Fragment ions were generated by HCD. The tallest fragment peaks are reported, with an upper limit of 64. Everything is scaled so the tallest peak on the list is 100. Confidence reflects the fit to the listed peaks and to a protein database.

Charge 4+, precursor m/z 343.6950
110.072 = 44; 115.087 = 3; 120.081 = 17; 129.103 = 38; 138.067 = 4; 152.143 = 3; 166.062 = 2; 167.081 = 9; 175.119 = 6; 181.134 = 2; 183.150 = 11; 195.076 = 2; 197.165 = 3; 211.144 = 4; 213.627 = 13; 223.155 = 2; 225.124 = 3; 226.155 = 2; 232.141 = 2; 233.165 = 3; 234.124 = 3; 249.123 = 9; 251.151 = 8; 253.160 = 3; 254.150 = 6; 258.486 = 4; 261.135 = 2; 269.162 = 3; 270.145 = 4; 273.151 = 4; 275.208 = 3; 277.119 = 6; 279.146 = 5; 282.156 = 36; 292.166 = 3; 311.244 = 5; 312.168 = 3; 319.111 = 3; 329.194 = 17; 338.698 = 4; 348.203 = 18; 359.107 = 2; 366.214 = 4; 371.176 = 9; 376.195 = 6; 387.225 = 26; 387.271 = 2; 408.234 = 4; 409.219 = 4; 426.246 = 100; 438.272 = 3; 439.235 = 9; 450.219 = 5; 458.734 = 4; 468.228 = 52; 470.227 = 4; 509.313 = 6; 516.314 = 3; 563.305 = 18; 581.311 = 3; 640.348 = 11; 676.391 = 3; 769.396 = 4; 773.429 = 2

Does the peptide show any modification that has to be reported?
Modifications to report: none.

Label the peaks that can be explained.
175.119 = y1+; 232.141 = y2+; 329.194 = y3+; 426.246 = y4+; 213.627 = y4++; 563.305 = y5+; 282.156 = y5++; 676.391 = y6+; 338.698 = y6++; 387.225 = y7++; 258.486 = y7+++; 312.168 = y3-NH3+; 408.234 = y4-H2O+; 409.219 = y4-NH3+; 371.176 = b3-H2O+; 468.228 = b4-H2O+; 581.311 = b5-H2O+; 183.150 = int. PL-CO; 211.144 = int. PL; 223.155 = int. LH-CO; 226.155 = int. KP; 251.151 = int. LH; 348.203 = int. PLH; 110.072 = Imm-H

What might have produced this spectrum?
EMKPLPLHPPGR (99%)